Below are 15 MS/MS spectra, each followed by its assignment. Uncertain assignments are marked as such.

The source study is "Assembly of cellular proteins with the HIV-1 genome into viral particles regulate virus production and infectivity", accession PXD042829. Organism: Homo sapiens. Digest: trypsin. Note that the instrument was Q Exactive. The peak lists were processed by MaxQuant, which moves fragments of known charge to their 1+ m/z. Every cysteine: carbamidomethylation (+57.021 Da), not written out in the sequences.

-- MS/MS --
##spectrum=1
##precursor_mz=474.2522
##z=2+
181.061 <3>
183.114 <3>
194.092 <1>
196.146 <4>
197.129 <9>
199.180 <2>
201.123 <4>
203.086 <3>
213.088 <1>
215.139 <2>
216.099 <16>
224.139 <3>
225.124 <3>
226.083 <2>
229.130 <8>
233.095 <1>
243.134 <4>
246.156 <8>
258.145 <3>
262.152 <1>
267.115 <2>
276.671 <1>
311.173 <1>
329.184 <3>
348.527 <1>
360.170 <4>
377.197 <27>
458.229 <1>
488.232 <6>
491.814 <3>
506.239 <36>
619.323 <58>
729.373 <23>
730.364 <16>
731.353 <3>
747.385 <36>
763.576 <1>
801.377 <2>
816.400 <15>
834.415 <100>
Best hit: ISQLEMAR
How sure: very high
Not ruled out: none
Precursor mass error: -0.8 ppm
Cleavages seen: 6 of 7
Protein: Moesin (MSN, P26038)
Location: 428-435
Peak labels:
834.415  y7
619.323  y5
506.239  y4
747.385  y6
377.197  y3
729.373  y6-H2O
730.364  y6-NH3
216.099  internal-SQ
816.400  y7-H2O
229.130  y2-NH3
246.156  y2
488.232  y4-H2O
243.134  internal-LE
360.170  y3-NH3
201.123  b2
329.184  b3
225.124  internal-LE-H2O
203.086  internal-MA
183.114  b2-H2O
215.139  internal-LE-CO
458.229  internal-SQLE
311.173  b3-H2O

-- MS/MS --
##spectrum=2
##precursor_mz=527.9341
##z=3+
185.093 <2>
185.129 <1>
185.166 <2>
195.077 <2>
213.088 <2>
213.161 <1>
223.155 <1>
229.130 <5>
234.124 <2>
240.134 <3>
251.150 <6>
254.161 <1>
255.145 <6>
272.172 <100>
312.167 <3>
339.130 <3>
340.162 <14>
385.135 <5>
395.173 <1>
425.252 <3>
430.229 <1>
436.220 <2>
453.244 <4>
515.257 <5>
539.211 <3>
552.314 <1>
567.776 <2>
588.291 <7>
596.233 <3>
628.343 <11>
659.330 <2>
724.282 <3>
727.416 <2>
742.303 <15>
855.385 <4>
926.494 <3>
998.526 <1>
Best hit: ETGDPGGQLVLAGDPR
How sure: high
Not ruled out: none
Precursor mass error: +0.6 ppm
Cleavages seen: 5 of 15
Protein: Helicase MOV-10 (MOV10, Q9HCE1)
Location: 667-682
Peak labels:
272.172  y2
742.303  b8
340.162  internal-PGGQ
628.343  y6
255.145  y2-NH3
385.135  b4-H2O
515.257  y5
855.385  b9
453.244  internal-PGGQL
539.211  b6-H2O
596.233  b7-H2O
185.166  internal-LV-CO
213.088  b2-H2O
727.416  y7
552.314  internal-PGGQLV
185.129  internal-LA
254.161  y2-H2O
213.161  internal-LV

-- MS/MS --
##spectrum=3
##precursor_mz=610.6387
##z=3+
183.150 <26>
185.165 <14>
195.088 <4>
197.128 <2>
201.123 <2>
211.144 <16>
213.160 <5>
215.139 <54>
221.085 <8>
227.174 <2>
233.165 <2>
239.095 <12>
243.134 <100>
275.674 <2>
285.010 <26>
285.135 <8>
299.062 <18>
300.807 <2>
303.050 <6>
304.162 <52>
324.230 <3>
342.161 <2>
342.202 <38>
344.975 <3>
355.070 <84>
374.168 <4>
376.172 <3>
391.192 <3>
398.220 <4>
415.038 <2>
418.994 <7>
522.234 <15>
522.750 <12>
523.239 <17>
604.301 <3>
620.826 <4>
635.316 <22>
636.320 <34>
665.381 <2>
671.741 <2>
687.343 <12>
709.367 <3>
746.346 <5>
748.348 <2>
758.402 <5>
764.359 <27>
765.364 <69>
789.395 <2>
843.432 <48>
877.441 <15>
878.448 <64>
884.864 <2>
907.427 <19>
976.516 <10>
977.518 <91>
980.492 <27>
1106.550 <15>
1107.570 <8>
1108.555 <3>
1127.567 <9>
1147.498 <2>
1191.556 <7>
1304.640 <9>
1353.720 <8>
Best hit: [-17.0265]-QGFPIIFHGVM[+15.9949]GKDER
How sure: high
Not ruled out: none
Precursor mass error: +0.7 ppm
Cleavages seen: 9 of 15
Protein: Helicase MOV-10 (MOV10, Q9HCE1)
Location: 772-787
Peak labels:
304.162  y2
843.432  y8-CH4SO
980.492  b9
907.427  y8
687.343  y6-CH4SO
522.750  y9^2
1304.640  y11
1353.720  y12-CH4SO
1191.556  y10
709.367  y12^2
604.301  y5
376.172  y6^2

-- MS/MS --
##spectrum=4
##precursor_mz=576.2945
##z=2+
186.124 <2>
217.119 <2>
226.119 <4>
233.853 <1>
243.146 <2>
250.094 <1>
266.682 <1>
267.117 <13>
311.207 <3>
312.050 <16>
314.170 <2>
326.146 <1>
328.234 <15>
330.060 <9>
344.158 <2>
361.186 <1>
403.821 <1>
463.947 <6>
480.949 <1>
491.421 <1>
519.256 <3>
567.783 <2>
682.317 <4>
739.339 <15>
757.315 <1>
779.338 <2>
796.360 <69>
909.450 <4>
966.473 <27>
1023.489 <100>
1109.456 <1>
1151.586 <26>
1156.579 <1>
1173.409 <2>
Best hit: GKGAVGAYGSER
How sure: high
Not ruled out: none
Precursor mass error: +1.2 ppm
Cleavages seen: 4 of 11
Protein: Tuftelin-interacting protein 11 (TFIP11, Q9UBB9)
Location: 186-197
Peak labels:
966.473  y10
1151.586  precursor
739.339  y7
226.119  b3-NH3
909.450  y9
682.317  y6
567.783  precursor-NH3^2
186.124  b2
243.146  b3

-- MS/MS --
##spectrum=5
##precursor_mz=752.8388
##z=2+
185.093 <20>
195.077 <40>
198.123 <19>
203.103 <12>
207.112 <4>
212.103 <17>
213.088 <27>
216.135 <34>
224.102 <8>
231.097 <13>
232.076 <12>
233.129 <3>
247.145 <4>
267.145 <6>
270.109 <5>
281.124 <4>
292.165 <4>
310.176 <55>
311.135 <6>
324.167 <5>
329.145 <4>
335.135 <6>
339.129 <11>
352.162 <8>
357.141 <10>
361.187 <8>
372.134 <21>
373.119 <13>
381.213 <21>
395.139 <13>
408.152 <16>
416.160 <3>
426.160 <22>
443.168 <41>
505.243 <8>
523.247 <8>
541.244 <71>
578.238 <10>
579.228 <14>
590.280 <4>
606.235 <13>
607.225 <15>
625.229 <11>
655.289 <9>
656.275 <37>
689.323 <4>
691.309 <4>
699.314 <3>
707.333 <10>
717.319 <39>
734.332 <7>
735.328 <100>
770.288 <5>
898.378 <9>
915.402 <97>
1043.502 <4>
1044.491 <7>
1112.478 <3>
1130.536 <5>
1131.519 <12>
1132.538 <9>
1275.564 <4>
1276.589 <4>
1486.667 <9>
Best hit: ETGSSKYPNCAYK
How sure: very high
Not ruled out: none
Precursor mass error: -2.2 ppm
Cleavages seen: 8 of 12
Protein: Ribonuclease pancreatic (RNASE1, P61823)
Location: 112-124
Peak labels:
735.328  b7-H2O
915.402  y7
541.244  y4
310.176  y2
443.168  internal-PNCA
216.135  internal-SK
213.088  b2-H2O
381.213  y3
372.134  internal-PNC
198.123  internal-SK-H2O
212.103  internal-PN
606.235  internal-PNCAY
231.097  b2
395.139  internal-CAY
232.076  internal-CA
203.103  a2
357.141  b4-H2O
655.289  y5
898.378  y7-NH3
270.109  b3-H2O
1130.536  y9
292.165  y2-H2O
590.280  b6
1043.502  y8

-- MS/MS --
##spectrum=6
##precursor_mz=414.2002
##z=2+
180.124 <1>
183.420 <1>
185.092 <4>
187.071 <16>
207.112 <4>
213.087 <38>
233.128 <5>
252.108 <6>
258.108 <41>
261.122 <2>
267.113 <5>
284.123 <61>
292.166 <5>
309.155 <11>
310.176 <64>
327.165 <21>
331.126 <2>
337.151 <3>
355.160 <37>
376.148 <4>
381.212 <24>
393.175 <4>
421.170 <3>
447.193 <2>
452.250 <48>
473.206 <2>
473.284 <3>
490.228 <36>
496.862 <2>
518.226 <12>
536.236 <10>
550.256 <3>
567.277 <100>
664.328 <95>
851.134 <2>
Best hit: EVM[+15.9949]AAYK
How sure: moderate
Not ruled out: none
Peak labels:
310.176  y2
452.250  y4
381.212  y3
518.226  b5
292.166  y2-H2O
376.148  b3
447.193  b4

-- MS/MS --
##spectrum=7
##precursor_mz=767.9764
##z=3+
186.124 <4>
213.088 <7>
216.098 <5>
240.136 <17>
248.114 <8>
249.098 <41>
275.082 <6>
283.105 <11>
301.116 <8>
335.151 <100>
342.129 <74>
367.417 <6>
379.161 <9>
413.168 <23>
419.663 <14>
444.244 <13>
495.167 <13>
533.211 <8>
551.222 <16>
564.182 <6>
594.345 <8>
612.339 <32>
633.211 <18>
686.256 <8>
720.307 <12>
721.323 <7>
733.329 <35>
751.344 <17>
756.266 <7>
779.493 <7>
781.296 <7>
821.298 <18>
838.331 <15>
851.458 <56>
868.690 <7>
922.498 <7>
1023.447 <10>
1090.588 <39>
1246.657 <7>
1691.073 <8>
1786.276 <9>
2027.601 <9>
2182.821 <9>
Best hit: NGQTNCYQSYSTM[+15.9949]SITDCR
How sure: low
Not ruled out: none
Peak labels:
335.151  y2
733.329  y6-H2O
821.298  b7-NH3
751.344  y6
551.222  y4
838.331  b7
283.105  b3-NH3
379.161  internal-YQS
533.211  y4-H2O

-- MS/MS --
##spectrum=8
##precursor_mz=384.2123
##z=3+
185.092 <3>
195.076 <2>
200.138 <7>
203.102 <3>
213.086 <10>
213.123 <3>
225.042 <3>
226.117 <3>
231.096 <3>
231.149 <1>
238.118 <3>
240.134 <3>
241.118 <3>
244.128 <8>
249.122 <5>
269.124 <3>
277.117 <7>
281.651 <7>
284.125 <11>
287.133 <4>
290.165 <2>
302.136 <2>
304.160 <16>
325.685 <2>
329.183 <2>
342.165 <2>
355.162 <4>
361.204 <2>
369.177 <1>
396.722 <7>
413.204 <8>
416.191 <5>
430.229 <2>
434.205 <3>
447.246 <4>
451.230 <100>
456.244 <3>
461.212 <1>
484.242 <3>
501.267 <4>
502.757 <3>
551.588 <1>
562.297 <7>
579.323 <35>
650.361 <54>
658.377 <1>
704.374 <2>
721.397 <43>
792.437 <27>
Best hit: none found

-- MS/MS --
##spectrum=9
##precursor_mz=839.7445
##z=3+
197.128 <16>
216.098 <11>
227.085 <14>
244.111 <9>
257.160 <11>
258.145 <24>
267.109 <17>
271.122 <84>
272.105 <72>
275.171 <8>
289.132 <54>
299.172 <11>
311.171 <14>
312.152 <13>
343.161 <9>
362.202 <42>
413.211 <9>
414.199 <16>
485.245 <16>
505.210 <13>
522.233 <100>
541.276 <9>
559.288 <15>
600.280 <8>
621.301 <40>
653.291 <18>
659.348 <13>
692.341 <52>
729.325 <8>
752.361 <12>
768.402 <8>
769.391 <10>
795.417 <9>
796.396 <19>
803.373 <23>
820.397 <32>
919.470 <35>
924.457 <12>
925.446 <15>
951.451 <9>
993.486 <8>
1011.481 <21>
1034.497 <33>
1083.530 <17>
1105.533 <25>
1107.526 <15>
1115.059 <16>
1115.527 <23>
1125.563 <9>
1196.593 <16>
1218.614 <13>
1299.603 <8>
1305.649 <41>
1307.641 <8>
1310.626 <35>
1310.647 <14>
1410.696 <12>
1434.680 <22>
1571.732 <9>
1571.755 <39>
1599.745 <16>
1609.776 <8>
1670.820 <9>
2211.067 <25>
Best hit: CKPVNTFVHESLADVQAVCSQK
How sure: very high
Not ruled out: none
Precursor mass error: -1.4 ppm
Cleavages seen: 16 of 21
Protein: Ribonuclease pancreatic (RNASE1, P61823)
Location: 66-87
Peak labels:
522.233  y4
271.122  b2-H2O
272.105  b2-NH3
289.132  b2
692.341  y6
362.202  y3
1305.649  y12
621.301  y5
1571.755  y14
919.470  y8
1034.497  y9
820.397  y7
2211.067  y20-H2O
1105.533  y10
258.145  y2-NH3
803.373  y7-NH3
1434.680  y13
1083.530  b9
267.109  internal-HE
1115.059  y20^2
197.128  internal-PV
414.199  internal-ADVQ
485.245  b4
559.288  internal-PVNTF
311.171  internal-PVN
505.210  y4-NH3
1218.614  y11
257.160  y2-H2O
299.172  internal-VQA
216.098  internal-NT
1670.820  y15
951.451  y17-NH3^2
343.161  internal-DVQ
275.171  y2
1299.603  b11

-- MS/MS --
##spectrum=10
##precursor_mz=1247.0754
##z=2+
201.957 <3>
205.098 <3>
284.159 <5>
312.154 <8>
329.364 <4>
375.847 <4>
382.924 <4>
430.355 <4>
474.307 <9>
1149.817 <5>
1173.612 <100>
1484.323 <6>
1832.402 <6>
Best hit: [+42.0106]-M[+15.9949]DEQEALNSIMNDLVALQMNR
How sure: very low
Not ruled out: [+42.0106]-MDEQEALNSIM[+15.9949]NDLVALQMNR, very low; [+42.0106]-MDEQEALNSIMNDLVALQM[+15.9949]NR, very low
The peaks do not settle the modification site.
Peak labels (top candidate):
1173.612  y10

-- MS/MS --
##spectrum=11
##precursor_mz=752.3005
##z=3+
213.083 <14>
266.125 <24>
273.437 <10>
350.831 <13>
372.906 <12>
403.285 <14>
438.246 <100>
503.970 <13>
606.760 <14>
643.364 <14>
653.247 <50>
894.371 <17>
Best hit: HQEEESETEEDEEDTPGHK
How sure: low
Not ruled out: none
Peak labels:
438.246  y4
653.247  b5
266.125  b2

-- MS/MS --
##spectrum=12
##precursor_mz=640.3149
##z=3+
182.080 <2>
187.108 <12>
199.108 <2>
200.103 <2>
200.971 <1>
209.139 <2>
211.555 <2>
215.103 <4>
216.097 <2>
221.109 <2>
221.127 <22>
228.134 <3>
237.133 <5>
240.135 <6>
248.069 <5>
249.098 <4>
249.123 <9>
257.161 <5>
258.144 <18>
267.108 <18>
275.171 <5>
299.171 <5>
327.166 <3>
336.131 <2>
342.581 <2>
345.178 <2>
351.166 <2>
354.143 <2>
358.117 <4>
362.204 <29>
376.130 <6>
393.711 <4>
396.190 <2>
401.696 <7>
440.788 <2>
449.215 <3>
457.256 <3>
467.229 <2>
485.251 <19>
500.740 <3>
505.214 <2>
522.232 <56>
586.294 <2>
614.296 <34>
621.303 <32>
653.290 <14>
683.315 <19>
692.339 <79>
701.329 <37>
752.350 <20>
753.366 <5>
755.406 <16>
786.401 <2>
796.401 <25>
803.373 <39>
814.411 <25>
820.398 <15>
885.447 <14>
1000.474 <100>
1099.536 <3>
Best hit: QTLATPAMGDIQIGMEDK
How sure: high
Not ruled out: none
Precursor mass error: +2.7 ppm
Cleavages seen: 5 of 17
Protein: Regulating synaptic membrane exocytosis protein 1 (RIMS1, Q86UR5)
Location: 1532-1549
Peak labels:
692.339  y6
522.232  y4
803.373  y7-NH3
814.411  b8
796.401  b8-H2O
820.398  y7
401.696  y7-H2O^2
753.366  y14^2

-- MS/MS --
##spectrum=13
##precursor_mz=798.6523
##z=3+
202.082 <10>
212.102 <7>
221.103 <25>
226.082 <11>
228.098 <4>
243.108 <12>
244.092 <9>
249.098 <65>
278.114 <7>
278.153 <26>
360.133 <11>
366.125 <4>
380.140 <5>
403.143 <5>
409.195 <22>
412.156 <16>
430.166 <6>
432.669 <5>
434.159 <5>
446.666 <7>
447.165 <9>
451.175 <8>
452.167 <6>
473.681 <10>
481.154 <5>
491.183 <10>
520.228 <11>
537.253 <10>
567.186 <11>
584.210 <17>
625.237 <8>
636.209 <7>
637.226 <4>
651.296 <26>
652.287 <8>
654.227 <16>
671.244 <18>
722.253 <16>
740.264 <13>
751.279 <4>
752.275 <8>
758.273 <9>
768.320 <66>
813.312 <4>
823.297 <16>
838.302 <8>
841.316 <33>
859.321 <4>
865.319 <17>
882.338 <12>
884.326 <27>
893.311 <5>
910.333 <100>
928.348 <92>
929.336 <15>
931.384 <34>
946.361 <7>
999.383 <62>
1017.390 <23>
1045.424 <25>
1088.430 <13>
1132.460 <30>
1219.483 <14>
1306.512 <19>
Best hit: VHTGEM[+15.9949]PYQCSDCGKSFSCK
How sure: low
Not ruled out: none
Peak labels:
768.320  b7
931.384  b8
1306.512  b11
1219.483  b10
1088.430  y9

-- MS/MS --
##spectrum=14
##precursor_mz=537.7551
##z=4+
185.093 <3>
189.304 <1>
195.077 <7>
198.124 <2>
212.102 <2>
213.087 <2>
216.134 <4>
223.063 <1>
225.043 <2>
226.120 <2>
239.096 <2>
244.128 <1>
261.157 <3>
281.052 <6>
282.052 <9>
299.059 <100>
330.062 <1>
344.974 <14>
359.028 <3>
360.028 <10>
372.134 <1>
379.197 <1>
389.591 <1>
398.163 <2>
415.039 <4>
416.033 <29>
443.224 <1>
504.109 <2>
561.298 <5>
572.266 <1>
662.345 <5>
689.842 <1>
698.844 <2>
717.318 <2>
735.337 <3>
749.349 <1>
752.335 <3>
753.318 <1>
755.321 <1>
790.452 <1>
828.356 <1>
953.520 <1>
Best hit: ETGSSKYPNCAYKTTQANK
How sure: high
Not ruled out: none
Precursor mass error: -1.9 ppm
Cleavages seen: 5 of 18
Protein: Ribonuclease pancreatic (RNASE1, P61823)
Location: 112-130
Peak labels:
561.298  y5
662.345  y6
261.157  y2
735.337  b7-H2O
213.087  b2-H2O
572.266  b6-H2O
790.452  y7
953.520  y8
443.224  y4-NH3
244.128  y2-NH3

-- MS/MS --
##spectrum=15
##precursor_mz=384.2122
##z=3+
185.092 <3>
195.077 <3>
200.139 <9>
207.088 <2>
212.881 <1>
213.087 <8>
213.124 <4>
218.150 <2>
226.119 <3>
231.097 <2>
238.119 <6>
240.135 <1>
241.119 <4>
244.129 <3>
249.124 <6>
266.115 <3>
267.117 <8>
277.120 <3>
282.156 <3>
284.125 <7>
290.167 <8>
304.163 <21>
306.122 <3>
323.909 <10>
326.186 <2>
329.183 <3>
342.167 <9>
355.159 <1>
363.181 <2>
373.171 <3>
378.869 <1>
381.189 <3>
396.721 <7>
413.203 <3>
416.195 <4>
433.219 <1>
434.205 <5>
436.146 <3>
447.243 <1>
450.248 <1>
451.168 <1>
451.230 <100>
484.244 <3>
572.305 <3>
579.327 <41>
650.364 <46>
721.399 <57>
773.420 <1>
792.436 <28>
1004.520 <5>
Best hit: VHWRVNPSR
How sure: low
Not ruled out: none
Peak labels:
579.327  b4
792.436  b6
290.167  b4^2
396.721  b6^2
572.305  y5